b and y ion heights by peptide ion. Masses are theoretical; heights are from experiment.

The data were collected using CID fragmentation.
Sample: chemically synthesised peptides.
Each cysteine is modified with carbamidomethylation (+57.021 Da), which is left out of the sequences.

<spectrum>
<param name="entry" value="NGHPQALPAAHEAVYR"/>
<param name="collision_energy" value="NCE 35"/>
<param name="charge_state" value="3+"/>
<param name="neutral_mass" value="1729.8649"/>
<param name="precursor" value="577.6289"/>
<mass_to_charge>1197.637 1126.600 1094.549 1013.516 957.490 916.464 886.453 845.426 815.416 808.918 780.408 778.884 774.389 718.363 711.878 697.352 663.352 647.818 637.330 612.299 605.279 599.322 563.804 547.778 534.242 508.288 507.262 479.249 437.251 423.217 408.212 406.183 387.698 359.685 338.182 309.131 303.143 219.129 175.119 172.072</mass_to_charge>
<rel_int>236 103 15 2292 999 333 500 703 86 186 569 520 2084 1362 10000 567 622 688 2143 1366 565 683 1295 1759 494 1796 2671 513 376 540 244 66 1807 239 317 2309 40 86 112 13</rel_int>
<label>"y11" "y10" "b11" "y9" "b10" "y8" "b9" "y7" "b8" "y15^2" "y14^2" "b15^2" "y6" "b7" "y13^2" "b14^2" "y12^2" "b13^2" "y5" "b12^2" "b6" "y11^2" "y10^2" "b11^2" "b5" "y4" "y9^2" "b10^2" "y3" "y7^2" "b8^2" "b4" "y6^2" "b7^2" "y2" "b3" "b6^2" "y3^2" "y1" "b2"</label>
</spectrum>

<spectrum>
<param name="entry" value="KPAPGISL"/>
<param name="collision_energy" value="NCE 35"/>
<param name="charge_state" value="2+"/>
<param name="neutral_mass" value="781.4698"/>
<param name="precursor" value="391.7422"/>
<mass_to_charge>654.382 651.382 564.350 557.329 486.292 451.266 332.218 326.195 297.192 282.679 226.155 226.137 219.134 132.102</mass_to_charge>
<rel_int>44 5596 10000 3472 2365 195 106 1625 2235 64 3276 3276 7173 1893</rel_int>
<label>"y7" "b7" "b6" "y6" "y5" "b5" "y3" "b7^2" "b3" "b6^2" "b2" "b5^2" "y2" "y1"</label>
</spectrum>

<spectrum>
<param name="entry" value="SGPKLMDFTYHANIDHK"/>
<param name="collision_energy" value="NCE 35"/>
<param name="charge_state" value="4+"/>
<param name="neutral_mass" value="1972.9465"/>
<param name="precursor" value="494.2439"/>
<mass_to_charge>1140.539 997.485 977.476 915.454 914.428 876.428 845.898 834.422 802.880 788.385 746.338 731.843 729.360 697.363 680.818 674.821 629.645 626.326 623.304 614.333 610.638 609.954 578.287 570.773 564.268 549.770 535.589 512.283 499.246 497.894 489.242 488.231 483.293 454.214 450.217 438.718 426.538 417.714 415.872 399.199 370.208 366.849 365.184 349.185 307.670 284.172 256.645 242.150 242.114 209.447 200.103 185.608 171.432 147.113 145.061 142.589</mass_to_charge>
<rel_int>11 23 55 23 48 1121 161 114 85 366 303 1283 6650 587 9771 135 924 398 10000 4590 5220 401 278 121 330 7949 39 205 1909 33 647 1863 2286 3203 167 1879 275 792 8022 448 476 1736 4719 187 1144 2656 150 126 126 72 33 55 16 107 538 37</rel_int>
<label>"b10" "y8" "b9" "y15^2" "b16^2" "b8" "b15^2" "y7" "y13^2" "b14^2" "y12^2" "b13^2" "b7" "y6" "y11^2" "b12^2" "y16^3" "y5" "y10^2" "b6" "y15^3" "b16^3" "y14^3" "b10^2" "b15^3" "y9^2" "y13^3" "y4" "y8^2" "y12^3" "b9^2" "b13^3" "b5" "y11^3" "b12^3" "b8^2" "b11^3" "y7^2" "y10^3" "y3" "b4" "y9^3" "b7^2" "y6^2" "b6^2" "y2" "y4^2" "b5^2" "b3" "y5^3" "y3^2" "b4^2" "y4^3" "y1" "b2" "y2^2"</label>
</spectrum>

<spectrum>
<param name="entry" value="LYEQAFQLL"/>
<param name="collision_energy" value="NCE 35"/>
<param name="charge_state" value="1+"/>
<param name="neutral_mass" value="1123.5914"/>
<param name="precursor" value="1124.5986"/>
<mass_to_charge>1011.515 993.504 880.420 848.451 752.361 719.409 605.293 591.350 534.256 520.313 406.197 373.245</mass_to_charge>
<rel_int>217 10000 5366 727 2600 691 1185 312 448 238 106 39</rel_int>
<label>"y8" "b8" "b7" "y7" "b6" "y6" "b5" "y5" "b4" "y4" "b3" "y3"</label>
</spectrum>

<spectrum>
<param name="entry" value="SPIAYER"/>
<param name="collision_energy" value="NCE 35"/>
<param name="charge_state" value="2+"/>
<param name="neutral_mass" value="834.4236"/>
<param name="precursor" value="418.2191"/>
<mass_to_charge>748.399 661.319 651.346 538.262 532.277 467.225 374.703 369.213 326.177 304.162 298.176 269.635 185.092 175.119</mass_to_charge>
<rel_int>157 411 6074 10000 356 6357 4763 2756 3560 617 2661 24 2019 312</rel_int>
<label>"y6" "b6" "y5" "y4" "b5" "y3" "y6^2" "b4" "y5^2" "y2" "b3" "y4^2" "b2" "y1"</label>
</spectrum>

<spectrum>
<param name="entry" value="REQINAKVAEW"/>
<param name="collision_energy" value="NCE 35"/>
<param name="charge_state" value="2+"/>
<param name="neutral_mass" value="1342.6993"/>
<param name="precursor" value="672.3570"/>
<mass_to_charge>1187.605 1139.617 1058.563 1010.574 939.537 930.504 840.469 817.420 712.374 703.377 641.337 632.340 570.312 529.785 527.294 505.791 504.245 470.272 420.738 414.210 409.214 405.177 356.690 352.192 334.140 321.172 286.151 205.097</mass_to_charge>
<rel_int>90 447 129 5073 7344 216 7192 452 10000 687 5015 1061 5693 108 3977 3359 1208 5933 478 1232 68 588 256 10 666 61 506 785</rel_int>
<label>"y10" "b10" "y9" "b9" "b8" "y8" "b7" "y7" "b6" "y6" "b5" "y5" "b10^2" "y9^2" "b4" "b9^2" "y4" "b8^2" "b7^2" "b3" "y7^2" "y3" "b6^2" "y6^2" "y2" "b5^2" "b2" "y1"</label>
</spectrum>

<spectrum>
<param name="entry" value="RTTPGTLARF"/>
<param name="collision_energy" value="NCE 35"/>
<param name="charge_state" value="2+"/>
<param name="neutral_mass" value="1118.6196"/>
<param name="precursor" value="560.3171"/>
<mass_to_charge>963.526 954.548 862.478 798.447 761.430 727.410 664.378 614.326 607.356 513.278 506.309 482.267 477.778 456.257 431.743 399.727 393.224 381.219 364.208 359.204 322.187 304.182 258.156 166.086</mass_to_charge>
<rel_int>1953 50 921 2197 1857 1575 191 1118 111 249 215 56 10000 1064 169 132 176 220 149 897 121 20 149 223</rel_int>
<label>"y9" "b9" "y8" "b8" "y7" "b7" "y6" "b6" "y5" "b5" "y4" "y9^2" "b9^2" "b4" "y8^2" "b8^2" "y3" "y7^2" "b7^2" "b3" "y2" "y5^2" "b2" "y1"</label>
</spectrum>

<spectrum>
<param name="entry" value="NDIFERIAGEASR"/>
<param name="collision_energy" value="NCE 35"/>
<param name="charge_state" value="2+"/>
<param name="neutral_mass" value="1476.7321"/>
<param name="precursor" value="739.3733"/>
<mass_to_charge>1303.628 1248.670 1216.596 1145.559 1135.585 1016.516 988.517 959.495 888.457 859.474 775.373 703.373 682.352 652.318 624.838 619.272 590.289 573.283 568.296 519.252 508.762 494.762 490.230 480.251 462.231 430.241 388.190 352.190 343.161 333.188 262.151 230.077</mass_to_charge>
<rel_int>279 9 173 833 50 125 57 290 135 111 233 652 355 37 10000 83 450 68 151 414 24 37 38 29 57 764 17 4 251 624 35 64</rel_int>
<label>"b12" "y11" "b11" "b10" "y10" "b9" "y9" "b8" "b7" "y8" "b6" "y7" "y12^2" "b12^2" "y11^2" "b5" "y6" "b10^2" "y10^2" "y5" "b9^2" "y9^2" "b4" "b8^2" "y4" "y8^2" "b6^2" "y7^2" "b3" "y3" "y2" "b2"</label>
</spectrum>

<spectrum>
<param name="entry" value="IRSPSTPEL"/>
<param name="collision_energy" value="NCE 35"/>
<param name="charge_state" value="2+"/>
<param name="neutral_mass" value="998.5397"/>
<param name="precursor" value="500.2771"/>
<mass_to_charge>886.463 868.452 739.410 730.362 643.330 642.357 546.277 541.309 459.245 454.277 443.735 434.730 370.208 358.197 357.224 321.682 271.158 270.192 261.145 132.102</mass_to_charge>
<rel_int>79 2051 61 1343 471 10000 25 470 441 79 5693 5190 512 7129 622 40 16 960 88 1</rel_int>
<label>"y8" "b8" "b7" "y7" "y6" "b6" "y5" "b5" "y4" "b4" "y8^2" "b8^2" "b7^2" "y3" "b3" "b6^2" "b5^2" "b2" "y2" "y1"</label>
</spectrum>